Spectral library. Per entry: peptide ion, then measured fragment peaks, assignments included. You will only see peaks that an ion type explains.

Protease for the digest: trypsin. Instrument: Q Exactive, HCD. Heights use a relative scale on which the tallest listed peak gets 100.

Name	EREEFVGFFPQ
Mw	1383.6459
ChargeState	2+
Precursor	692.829
'244.130': 100 [y2]
'1113.536': 39 [a9]
'1141.532': 30 [b9]
'120.081': 29 [F immonium]
'994.465': 21 [b8]
'147.076': 17 [y1]
'966.465': 9 [a8]
'101.071': 7 [Q immonium]
'129.066': 6 [y1-H2O]
'391.198': 6 [y3]
'847.390': 6 [b7]
'227.103': 5 [y2-NH3]
//
Confidence: high, 98%